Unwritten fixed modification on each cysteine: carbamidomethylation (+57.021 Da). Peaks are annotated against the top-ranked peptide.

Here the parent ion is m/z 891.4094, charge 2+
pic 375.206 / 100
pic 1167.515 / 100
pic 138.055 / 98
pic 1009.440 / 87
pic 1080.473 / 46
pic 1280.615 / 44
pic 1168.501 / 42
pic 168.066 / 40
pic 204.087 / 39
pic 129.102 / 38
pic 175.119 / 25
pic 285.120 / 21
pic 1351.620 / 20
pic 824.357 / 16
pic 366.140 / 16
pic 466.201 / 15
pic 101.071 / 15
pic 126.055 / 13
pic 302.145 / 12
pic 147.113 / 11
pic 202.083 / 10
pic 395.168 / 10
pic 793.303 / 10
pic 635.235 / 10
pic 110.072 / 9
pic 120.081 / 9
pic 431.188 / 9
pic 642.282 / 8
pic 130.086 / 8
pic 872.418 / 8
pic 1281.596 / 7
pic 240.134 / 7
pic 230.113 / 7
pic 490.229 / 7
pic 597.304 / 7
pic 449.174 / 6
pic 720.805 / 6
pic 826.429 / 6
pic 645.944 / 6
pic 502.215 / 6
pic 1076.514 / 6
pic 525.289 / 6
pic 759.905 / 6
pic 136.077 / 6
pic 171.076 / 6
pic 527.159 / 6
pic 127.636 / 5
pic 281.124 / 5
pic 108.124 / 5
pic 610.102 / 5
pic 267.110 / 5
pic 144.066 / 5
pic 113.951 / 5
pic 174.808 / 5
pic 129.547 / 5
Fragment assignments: 147.113 y(1), 375.206 y(3), 490.229 y(4), 824.357 y(7), 1009.440 y(9), 1080.473 y(10), 1167.515 y(11), 1280.615 y(12), 1351.620 y(13), 202.083 b(3), 431.188 b(5), 129.102 y(1)-18, 130.086 y(1)-17, 285.120 b(4)-18, 597.304 b(7)-18, 230.113 TQ internal, 101.071 imm(Q), 136.077 imm(Y)
Proposed peptide: GGSTQALSAGQGNYDPMK (99%)
Modified residues: none
Chemical formula: C73H116N22O28S
Theoretical neutral mass: 1780.8050 Da
Precursor error: -0.4 ppm
Share of listed intensity explained: 53%
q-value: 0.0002
Source protein: Cytoplasmic dynein 2 heavy chain 1 (Tb11.02.0030, Q386R7)
Taxon: Trypanosoma brucei
Measured neutral mass: 1780.804 Da
Order not shown by the fragments: G1-S3, T4-Q5, G10-Q11, G12-Y14, P16-M17

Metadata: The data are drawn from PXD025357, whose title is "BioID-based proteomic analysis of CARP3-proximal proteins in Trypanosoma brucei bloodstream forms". The biological material was derived from Trypanosoma brucei. Conditions of this sample: material: cells; time: bloodstream form. The peptides come from proteins digested with trypsin. Run on Q Exactive. Peaks come from MaxQuant's processed lists, in which most multiply charged fragments are given as 1+.